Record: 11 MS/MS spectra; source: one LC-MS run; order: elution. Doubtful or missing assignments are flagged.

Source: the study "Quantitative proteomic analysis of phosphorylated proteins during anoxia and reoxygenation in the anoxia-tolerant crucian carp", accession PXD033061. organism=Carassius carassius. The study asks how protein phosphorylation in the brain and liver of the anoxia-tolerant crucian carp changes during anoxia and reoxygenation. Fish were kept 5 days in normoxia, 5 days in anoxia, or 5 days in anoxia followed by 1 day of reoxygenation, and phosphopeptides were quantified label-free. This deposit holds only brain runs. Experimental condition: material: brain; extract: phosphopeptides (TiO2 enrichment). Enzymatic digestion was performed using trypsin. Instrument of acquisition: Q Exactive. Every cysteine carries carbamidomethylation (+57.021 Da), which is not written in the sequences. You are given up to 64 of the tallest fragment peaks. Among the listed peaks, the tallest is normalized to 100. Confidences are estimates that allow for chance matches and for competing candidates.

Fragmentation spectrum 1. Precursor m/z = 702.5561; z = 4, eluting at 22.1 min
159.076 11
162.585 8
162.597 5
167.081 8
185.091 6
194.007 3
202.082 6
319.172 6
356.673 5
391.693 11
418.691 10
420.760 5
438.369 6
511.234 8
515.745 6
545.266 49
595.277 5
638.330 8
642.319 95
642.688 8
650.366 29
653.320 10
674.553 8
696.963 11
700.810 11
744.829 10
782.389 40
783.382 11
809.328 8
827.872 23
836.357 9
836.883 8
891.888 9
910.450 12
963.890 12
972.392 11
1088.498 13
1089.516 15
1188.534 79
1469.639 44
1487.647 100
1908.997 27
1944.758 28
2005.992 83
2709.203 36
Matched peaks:
  159.076 b(2)
  167.081 int. PS-H2O
  185.091 int. PS
  319.172 y(3)
  391.693 y(8)-H3PO4^2
  545.266 y(5)
  642.319 y(6)
  700.810 b(14)^2
  891.888 b(18)-NH3^2
  1188.534 b(12)
  1469.639 b(15)-H2O
  1487.647 b(15)
Possible identities:
#1 SAAPRPPSGHDDPDSPSQQAS[Phospho]PPESGR (confidence 90%)
Theoretical neutral mass: 2806.1944 Da | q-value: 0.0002

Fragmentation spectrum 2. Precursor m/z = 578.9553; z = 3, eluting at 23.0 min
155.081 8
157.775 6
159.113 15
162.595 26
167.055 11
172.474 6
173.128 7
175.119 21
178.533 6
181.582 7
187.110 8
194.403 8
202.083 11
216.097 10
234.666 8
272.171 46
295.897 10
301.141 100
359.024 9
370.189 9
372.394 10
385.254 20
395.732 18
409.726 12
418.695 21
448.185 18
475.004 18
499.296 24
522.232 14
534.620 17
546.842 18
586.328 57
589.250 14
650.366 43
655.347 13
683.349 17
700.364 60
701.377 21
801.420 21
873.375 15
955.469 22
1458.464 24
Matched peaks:
  175.119 y(1)
  272.171 y(2)
  385.254 y(3)
  499.296 y(4)
  586.328 y(5)
  683.349 y(6)-NH3
  700.364 y(6)
  801.420 y(7)
Possible identities:
#1 KLTHS[Phospho]SSLTNSNIPR (confidence 30%)
#2 KLTHSSS[Phospho]LTNSNIPR (confidence 25%)
#3 KLTHSS[Phospho]SLTNSNIPR (confidence 25%)
#4 KLT[Phospho]HSSSLTNSNIPR (confidence 20%)
The doubt is over which residue is modified.

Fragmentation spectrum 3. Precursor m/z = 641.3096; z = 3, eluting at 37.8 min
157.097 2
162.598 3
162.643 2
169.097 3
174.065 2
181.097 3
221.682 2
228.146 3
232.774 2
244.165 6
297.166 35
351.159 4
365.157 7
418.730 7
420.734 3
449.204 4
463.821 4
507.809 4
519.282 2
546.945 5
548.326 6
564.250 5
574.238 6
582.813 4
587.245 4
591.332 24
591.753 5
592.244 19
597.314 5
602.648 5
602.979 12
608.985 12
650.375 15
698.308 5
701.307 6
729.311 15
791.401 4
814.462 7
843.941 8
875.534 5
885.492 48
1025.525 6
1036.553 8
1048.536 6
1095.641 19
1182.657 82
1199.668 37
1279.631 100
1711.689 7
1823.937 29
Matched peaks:
  157.097 y(3)-H3PO4^2
  244.165 y(2)
  365.157 b(6)^2
  449.204 b(8)^2
  548.326 y(11)-H3PO4^2
  564.250 a(5)
  574.238 b(5)-H2O
  592.244 b(5)
  597.314 y(11)^2
  698.308 y(6)
  701.307 a(6)
  729.311 b(6)
  814.462 y(8)-H3PO4
  843.941 y(16)-H3PO4^2
  1025.525 y(9)
  1095.641 y(11)-H3PO4
Possible identities:
#1 HSETHHPALTLSSLS[Phospho]PK (confidence 80%)
#2 HSETHHPALTLS[Phospho]SLSPK (confidence 10%)
#3 HSETHHPALTLSS[Phospho]LSPK (confidence 5%)
The doubt is over which residue is modified.

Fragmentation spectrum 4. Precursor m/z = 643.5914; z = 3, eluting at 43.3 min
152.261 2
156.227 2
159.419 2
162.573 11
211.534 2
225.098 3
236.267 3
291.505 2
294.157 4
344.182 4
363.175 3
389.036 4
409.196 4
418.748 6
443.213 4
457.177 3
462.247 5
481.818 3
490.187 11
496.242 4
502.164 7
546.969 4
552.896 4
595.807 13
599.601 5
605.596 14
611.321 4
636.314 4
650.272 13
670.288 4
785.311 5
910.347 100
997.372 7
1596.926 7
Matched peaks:
  225.098 int. HS
  294.157 b(3)
  363.175 b(4)-H2O
  409.196 y(3)
  462.247 b(5)-H2O
  490.187 y(8)-H2O^2
  502.164 int. PCED
  636.314 b(7)-H3PO4
  910.347 y(7)
  997.372 y(8)
Possible identities:
#1 VGHSVSS[Phospho]PTSPCEDMMK (confidence 40%)
#2 VGHS[Phospho]VSSPTSPCEDMMK (confidence 30%)
#3 VGHSVS[Phospho]SPTSPCEDMMK (confidence 10%)
#4 VGHSVSSPTS[Phospho]PCEDMMK (confidence 10%)
The doubt is over which residue is modified.

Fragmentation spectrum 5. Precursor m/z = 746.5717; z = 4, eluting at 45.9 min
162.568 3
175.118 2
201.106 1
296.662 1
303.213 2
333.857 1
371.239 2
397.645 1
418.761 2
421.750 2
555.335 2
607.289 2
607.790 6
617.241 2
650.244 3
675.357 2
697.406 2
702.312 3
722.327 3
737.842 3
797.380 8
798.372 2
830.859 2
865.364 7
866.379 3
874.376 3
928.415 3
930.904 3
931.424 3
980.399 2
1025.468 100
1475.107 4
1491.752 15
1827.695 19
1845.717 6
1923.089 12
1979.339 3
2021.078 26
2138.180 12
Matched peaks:
  175.118 y(1)
  303.213 y(2)
  371.239 b(4)
  797.380 y(6)
  830.859 b(16)-H3PO4^2
  874.376 b(17)-H3PO4^2
  928.415 y(7)
  930.904 b(18)-H3PO4^2
  1025.468 y(8)
  1827.695 b(17)-H2O
  1845.717 b(17)
Possible identities:
#1 KGGKPGSANYES[Phospho]DEEESLPMSYDEKR (confidence 50%)
#2 KGGKPGS[Phospho]ANYESDEEESLPMSYDEKR (confidence 35%)
The doubt is over which residue is modified.

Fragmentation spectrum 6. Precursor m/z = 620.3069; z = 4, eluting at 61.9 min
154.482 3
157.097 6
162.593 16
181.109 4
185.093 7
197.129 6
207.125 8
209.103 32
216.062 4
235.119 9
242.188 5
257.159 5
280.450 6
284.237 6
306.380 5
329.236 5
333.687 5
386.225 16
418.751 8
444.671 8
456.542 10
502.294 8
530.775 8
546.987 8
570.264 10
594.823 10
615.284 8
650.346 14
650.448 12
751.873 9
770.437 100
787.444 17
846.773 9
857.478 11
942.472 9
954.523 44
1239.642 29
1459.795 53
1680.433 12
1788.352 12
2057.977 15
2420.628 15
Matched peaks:
  157.097 int. PS-CO
  181.109 a(2)
  185.093 int. PS
  207.125 int. PH-CO
  209.103 b(2)
  235.119 int. PH
  242.188 y(2)-H2O
  444.671 b(8)-H2O^2
  570.264 b(16)^3
  594.823 y(11)^2
  770.437 y(7)
  857.478 y(8)
  954.523 y(9)
  1459.795 y(14)
Possible identities:
#1 AHS[Phospho]DEASKITGLPHPSPAVENLK (confidence 40%)
#2 AHSDEAS[Phospho]KITGLPHPSPAVENLK (confidence 35%)
#3 AHSDEASKIT[Phospho]GLPHPSPAVENLK (confidence 15%)
The doubt is over which residue is modified.

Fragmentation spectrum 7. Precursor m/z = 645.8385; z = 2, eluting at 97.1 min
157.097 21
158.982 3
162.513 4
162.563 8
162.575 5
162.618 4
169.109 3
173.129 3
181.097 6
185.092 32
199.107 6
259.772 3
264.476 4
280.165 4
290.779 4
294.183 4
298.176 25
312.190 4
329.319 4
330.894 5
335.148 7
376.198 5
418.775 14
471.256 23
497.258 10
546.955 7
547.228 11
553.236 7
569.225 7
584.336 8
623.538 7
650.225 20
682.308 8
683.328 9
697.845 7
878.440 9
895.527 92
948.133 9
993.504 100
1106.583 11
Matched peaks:
  157.097 a(2)
  181.097 int. PT-H2O
  185.092 b(2)
  199.107 int. PT
  280.165 b(3)-H2O
  294.183 int. LPT-H2O
  298.176 b(3)
  312.190 int. LPT
  471.256 y(5)-H3PO4
  497.258 y(9)^2
  569.225 y(5)
  584.336 y(6)-H3PO4
  682.308 y(6)
  878.440 y(8)-H2O
  895.527 y(9)-H3PO4
  993.504 y(9)
  1106.583 y(10)
Possible identities:
#1 SPLPTIIGS[Phospho]PTK (confidence 50%)
#2 SPLPTIIGSPT[Phospho]K (confidence 40%)
The doubt is over which residue is modified.

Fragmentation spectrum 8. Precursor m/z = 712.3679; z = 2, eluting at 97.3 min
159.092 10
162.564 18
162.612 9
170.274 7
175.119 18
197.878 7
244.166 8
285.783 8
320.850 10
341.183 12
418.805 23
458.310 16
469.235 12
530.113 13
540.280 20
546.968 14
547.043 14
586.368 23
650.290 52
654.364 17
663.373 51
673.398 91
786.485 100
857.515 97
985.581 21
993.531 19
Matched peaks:
  175.119 y(1)
  341.183 b(4)-H3PO4
  458.310 y(4)
  540.280 b(6)-H3PO4
  586.368 y(6)
  673.398 y(7)
  786.485 y(8)
  857.515 y(9)
  985.581 y(10)
Possible identities:
#1 AVS[Phospho]TQALSGAGILR (confidence 75%)
#2 AVST[Phospho]QALSGAGILR (confidence 25%)
The doubt is over which residue is modified.

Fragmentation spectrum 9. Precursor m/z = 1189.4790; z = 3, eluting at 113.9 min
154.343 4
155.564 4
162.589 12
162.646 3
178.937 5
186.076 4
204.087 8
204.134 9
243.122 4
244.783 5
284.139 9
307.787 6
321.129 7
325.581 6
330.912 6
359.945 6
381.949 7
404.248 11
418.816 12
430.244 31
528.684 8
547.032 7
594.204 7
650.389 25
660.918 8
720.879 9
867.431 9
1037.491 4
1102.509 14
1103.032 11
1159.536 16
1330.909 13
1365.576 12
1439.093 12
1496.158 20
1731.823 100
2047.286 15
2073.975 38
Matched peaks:
  284.139 int. PW
  430.244 y(3)
  594.204 b(5)
  720.879 y(14)^2
  1037.491 y(20)^2
  1159.536 y(22)^2
  1731.823 y(16)
  2073.975 y(20)
Possible identities:
#1 FSDEDES[Phospho]TEEDEGDAVCMGGAGSRPLSVEPWK (confidence 35%)
#2 FSDEDEST[Phospho]EEDEGDAVCMGGAGSRPLSVEPWK (confidence 20%)
#3 FS[Phospho]DEDESTEEDEGDAVCMGGAGSRPLSVEPWK (confidence 5%)
The doubt is over which residue is modified.

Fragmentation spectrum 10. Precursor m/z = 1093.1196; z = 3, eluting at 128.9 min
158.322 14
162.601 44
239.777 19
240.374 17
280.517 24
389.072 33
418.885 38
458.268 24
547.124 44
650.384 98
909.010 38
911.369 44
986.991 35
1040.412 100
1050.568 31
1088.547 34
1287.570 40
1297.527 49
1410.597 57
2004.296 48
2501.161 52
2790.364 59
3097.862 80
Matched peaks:
  911.369 b(8)
  1040.412 b(9)
  1297.527 b(11)
  1410.597 b(12)
Possible identities:
#1 DVDHDTEVEEQIIGENS[Phospho]PPDYSEYMTGK (confidence 55%)

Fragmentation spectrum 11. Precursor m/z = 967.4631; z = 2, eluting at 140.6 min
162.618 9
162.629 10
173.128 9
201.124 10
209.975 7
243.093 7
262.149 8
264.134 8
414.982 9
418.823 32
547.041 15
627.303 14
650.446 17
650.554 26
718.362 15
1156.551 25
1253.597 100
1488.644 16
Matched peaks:
  173.128 a(2)
  201.124 b(2)
  262.149 y(2)
  627.303 y(11)^2
  718.362 y(6)
  1156.551 y(10)
  1253.597 y(11)
Possible identities:
#1 TVLSIS[Phospho]PPPEDLLDDSR (confidence 55%)
#2 TVLS[Phospho]ISPPPEDLLDDSR (confidence 30%)
The doubt is over which residue is modified.